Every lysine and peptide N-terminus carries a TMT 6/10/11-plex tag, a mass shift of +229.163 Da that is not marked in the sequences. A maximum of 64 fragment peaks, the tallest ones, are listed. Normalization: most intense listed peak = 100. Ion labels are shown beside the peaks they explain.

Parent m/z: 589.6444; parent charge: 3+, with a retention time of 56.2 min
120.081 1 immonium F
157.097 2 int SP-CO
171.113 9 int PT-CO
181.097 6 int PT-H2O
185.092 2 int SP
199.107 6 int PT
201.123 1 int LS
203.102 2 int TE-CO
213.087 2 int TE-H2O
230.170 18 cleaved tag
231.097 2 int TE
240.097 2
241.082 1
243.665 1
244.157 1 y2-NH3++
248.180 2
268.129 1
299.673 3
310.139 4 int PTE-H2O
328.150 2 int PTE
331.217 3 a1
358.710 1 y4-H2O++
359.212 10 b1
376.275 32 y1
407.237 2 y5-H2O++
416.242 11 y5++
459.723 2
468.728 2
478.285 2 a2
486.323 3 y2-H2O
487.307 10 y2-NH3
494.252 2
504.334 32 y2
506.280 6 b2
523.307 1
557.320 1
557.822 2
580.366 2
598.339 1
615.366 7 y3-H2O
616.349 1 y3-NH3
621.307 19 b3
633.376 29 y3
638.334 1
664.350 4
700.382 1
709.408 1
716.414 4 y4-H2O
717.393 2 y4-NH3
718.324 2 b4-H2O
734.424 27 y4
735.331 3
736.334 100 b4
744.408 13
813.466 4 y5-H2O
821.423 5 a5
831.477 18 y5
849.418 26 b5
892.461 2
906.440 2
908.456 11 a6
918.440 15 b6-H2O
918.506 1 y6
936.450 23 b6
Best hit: EFDDLSPTEQK
Conf.: confident, 99%
Mods: only the fixed ones | Elemental formula: C72[13C]8H125N15[15N]2O27 | Calculated monoisotopic mass: 1765.9140 Da | Explained intensity: 90% | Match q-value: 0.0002 | Stretches of unproven order: none

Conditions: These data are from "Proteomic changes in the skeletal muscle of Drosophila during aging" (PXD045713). Species of origin: Drosophila melanogaster. Sample details: run type: fraction series; strain: w1118; material: thorax (skeletal muscle), male; mixed conditions: age 1 week and 8 weeks; fraction: 1. Digested with trypsin. MS2 spectra: HCD, acquired on Orbitrap Fusion.